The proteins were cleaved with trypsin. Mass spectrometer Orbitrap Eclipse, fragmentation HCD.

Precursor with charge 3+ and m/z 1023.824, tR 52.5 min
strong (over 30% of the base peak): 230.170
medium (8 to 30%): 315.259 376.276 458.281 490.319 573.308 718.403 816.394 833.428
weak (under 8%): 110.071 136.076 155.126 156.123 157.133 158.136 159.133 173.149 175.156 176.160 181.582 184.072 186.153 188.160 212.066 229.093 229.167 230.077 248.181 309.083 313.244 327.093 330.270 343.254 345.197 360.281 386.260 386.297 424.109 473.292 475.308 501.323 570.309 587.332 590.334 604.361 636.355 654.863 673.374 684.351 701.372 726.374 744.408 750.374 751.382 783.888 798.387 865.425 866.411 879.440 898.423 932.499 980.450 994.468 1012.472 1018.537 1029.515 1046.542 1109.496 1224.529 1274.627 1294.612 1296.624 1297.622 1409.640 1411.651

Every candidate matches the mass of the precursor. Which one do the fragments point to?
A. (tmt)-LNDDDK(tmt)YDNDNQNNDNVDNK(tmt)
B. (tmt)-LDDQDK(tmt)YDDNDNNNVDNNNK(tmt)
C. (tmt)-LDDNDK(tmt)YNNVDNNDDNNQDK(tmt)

B, sequence (tmt)-LDDQDK(tmt)YDDNDNNNVDNNNK(tmt).

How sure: firm, 99%
Fragment assignments: intact tag (230.170), b3 (573.308), b5 (816.394), b2 (458.281), y1 (376.276), y4 (718.403), y5 (833.428), a1 (315.259), y2 (490.319), b1 (343.254), y3 (604.361), b4 (701.372), b9 2+ (783.888), b8 2+ (726.374), b11 2+ (898.423), b6 2+ (587.332), int(DK(tmt)Y) (636.355), int(DK(tmt)YD) (751.382), y6 (932.499), int(DN) (230.077), int(NN) (229.093), y2-NH3 (473.292), y7 (1046.542), a4 (673.374), b5-H2O (798.387), Y immonium (136.076), y9 (1274.627), y7-NH3 (1029.515), b13 2+ (1012.472)